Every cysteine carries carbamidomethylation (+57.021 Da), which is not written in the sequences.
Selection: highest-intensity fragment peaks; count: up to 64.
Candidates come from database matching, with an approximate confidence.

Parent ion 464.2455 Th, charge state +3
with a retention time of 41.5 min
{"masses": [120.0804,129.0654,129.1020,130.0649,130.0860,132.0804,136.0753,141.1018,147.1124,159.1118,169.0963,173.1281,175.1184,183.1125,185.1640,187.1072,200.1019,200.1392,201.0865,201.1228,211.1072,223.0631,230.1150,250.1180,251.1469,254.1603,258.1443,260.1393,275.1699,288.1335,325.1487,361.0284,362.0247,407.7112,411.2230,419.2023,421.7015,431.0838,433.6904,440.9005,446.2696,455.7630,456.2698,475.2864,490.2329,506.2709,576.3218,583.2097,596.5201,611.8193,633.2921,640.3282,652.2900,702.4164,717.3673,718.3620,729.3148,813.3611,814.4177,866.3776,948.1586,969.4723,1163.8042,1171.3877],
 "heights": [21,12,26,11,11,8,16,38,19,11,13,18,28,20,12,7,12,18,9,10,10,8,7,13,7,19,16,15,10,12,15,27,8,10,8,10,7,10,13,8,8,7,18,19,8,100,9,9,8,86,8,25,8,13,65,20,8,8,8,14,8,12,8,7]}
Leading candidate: APPRPGPPDPAYR
ID confidence: 0.99
PTMs: none
Chemical formula: C63H95N19O17
Calculated mass: 1389.7153 Da
Bonds covered: 5 of 12
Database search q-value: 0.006
Protein match: Transmembrane protein 198 (TMEM198, Q66K66)
Observed mass: 1389.715 Da
Residues whose order the peaks leave open: A1-P2, P3-R4, P5-G6, P7-D9, P10-Y12
What each peak is: 175.1184 is y(1)+, 506.2709 is y(4)+, 969.4723 is y(9)+, 611.8193 is y(11)++, 169.0963 is b(2)+, 576.3218 is b(6)+, 251.1469 is b(5)-H2O++, 141.1018 is a(2)+, 136.0753 is Y immonium

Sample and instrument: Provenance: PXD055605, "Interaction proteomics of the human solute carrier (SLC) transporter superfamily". Organism(s): Homo sapiens. Conditions of this sample: strain: HEK 293 Jump In T-REx; material: cells; genotype: overexpression of strep-HA-tagged SLC15A3; treatment: doxycycline induction; dose: 1 µg/mL doxycycline; time: 24 h induction; medium: high-glucose DMEM with 10% FBS; extract: StrepTactin affinity purification. Protease for the digest: trypsin. The measurements used Q Exactive as the mass spectrometer and HCD for fragmentation.